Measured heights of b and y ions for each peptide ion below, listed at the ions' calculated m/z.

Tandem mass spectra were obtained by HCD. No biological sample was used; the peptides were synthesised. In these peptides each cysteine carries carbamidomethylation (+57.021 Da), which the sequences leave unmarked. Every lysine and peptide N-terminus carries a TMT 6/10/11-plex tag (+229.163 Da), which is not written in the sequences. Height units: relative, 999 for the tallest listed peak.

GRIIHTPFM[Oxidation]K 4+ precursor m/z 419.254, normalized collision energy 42
mz 222.150 intens 766 b2²⁺
mz 269.511 intens 255 b5³⁺
mz 278.692 intens 189 b3²⁺
mz 287.192 intens 44 b1
mz 303.194 intens 89 b6³⁺
mz 335.234 intens 422 b4²⁺
mz 335.545 intens 33 b7³⁺
mz 335.693 intens 22 y3²⁺
mz 376.276 intens 866 y1
mz 384.220 intens 22 y4²⁺
mz 403.764 intens 999 b5²⁺
mz 443.293 intens 144 b2
mz 454.287 intens 166 b6²⁺
mz 502.814 intens 33 b7²⁺
mz 523.311 intens 189 y2
mz 556.377 intens 44 b3
mz 576.348 intens 11 b8²⁺
mz 616.357 intens 22 y8²⁺
mz 669.461 intens 122 b4
mz 806.520 intens 22 b5

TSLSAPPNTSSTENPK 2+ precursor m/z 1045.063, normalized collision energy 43
mz 331.218 intens 250 b1
mz 376.276 intens 220 y1
mz 418.250 intens 509 b2
mz 473.328 intens 999 y2
mz 531.334 intens 430 b3
mz 587.371 intens 140 y3
mz 618.366 intens 849 b4
mz 652.338 intens 10 y10²⁺
mz 689.403 intens 310 b5
mz 700.865 intens 30 y11²⁺
mz 716.414 intens 60 y4
mz 786.456 intens 20 b6
mz 817.462 intens 50 y5
mz 904.494 intens 50 y6
mz 991.526 intens 40 y7
mz 997.552 intens 10 b8
mz 1092.573 intens 20 y8
mz 1206.616 intens 20 y9
mz 1303.669 intens 30 y10
mz 1400.722 intens 40 y11

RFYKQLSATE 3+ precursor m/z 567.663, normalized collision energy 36
mz 148.060 intens 689 y1
mz 193.639 intens 160 b1²⁺
mz 249.108 intens 899 y2
mz 386.271 intens 90 b1
mz 527.334 intens 230 b4²⁺
mz 591.363 intens 430 b5²⁺
mz 647.905 intens 440 b6²⁺
mz 691.421 intens 999 b7²⁺
mz 696.403 intens 80 b3
mz 726.940 intens 549 b8²⁺
mz 777.464 intens 140 b9²⁺

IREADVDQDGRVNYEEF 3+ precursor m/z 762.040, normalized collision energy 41
mz 166.086 intens 440 y1
mz 250.181 intens 120 b2²⁺
mz 295.129 intens 10 y2
mz 314.703 intens 100 b3²⁺
mz 343.254 intens 110 b1
mz 350.221 intens 60 b4²⁺
mz 407.735 intens 999 b5²⁺
mz 424.171 intens 10 y3
mz 457.269 intens 40 b6²⁺
mz 499.355 intens 30 b2
mz 514.782 intens 549 b7²⁺
mz 578.812 intens 70 b8²⁺
mz 628.398 intens 20 b3
mz 636.325 intens 160 b9²⁺
mz 664.836 intens 50 b10²⁺
mz 699.435 intens 20 b4
mz 742.886 intens 30 b11²⁺
mz 814.462 intens 160 b5
mz 849.442 intens 30 b13²⁺
mz 913.530 intens 20 b6
mz 995.495 intens 20 b15²⁺
mz 1013.469 intens 80 y8
mz 1028.557 intens 90 b7
mz 1128.496 intens 20 y9
mz 1256.554 intens 20 y10
mz 1271.643 intens 40 b9
mz 1328.664 intens 10 b10
mz 1470.650 intens 10 y12

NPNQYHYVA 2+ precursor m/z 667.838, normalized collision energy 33
mz 344.213 intens 60 b1
mz 352.187 intens 10 y3
mz 489.246 intens 50 y4
mz 492.248 intens 999 b6²⁺
mz 555.309 intens 20 b3
mz 573.780 intens 509 b7²⁺
mz 623.314 intens 200 b8²⁺
mz 683.367 intens 200 b4
mz 846.431 intens 410 b5
mz 983.490 intens 50 b6

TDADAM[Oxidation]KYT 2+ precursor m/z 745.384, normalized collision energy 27
mz 331.218 intens 140 b1
mz 446.245 intens 719 b2
mz 517.282 intens 170 b3
mz 604.323 intens 320 b7²⁺
mz 632.309 intens 999 b4
mz 640.387 intens 130 y3
mz 685.855 intens 709 b8²⁺
mz 703.346 intens 140 b5
mz 850.381 intens 80 b6
mz 858.459 intens 500 y5
mz 973.486 intens 90 y6
mz 1044.523 intens 380 y7
mz 1159.550 intens 90 y8

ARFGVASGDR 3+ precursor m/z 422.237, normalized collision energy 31
mz 175.119 intens 849 y1
mz 229.158 intens 130 b2²⁺
mz 253.122 intens 20 y5²⁺
mz 301.207 intens 70 b1
mz 302.692 intens 10 b3²⁺
mz 331.203 intens 50 b4²⁺
mz 347.167 intens 100 y3
mz 380.737 intens 60 b5²⁺
mz 434.199 intens 330 y4
mz 459.772 intens 110 b7²⁺
mz 488.282 intens 200 b8²⁺
mz 505.237 intens 480 y5
mz 545.796 intens 999 b9²⁺
mz 604.305 intens 70 y6
mz 661.326 intens 110 y7
mz 760.467 intens 20 b5
mz 808.395 intens 90 y8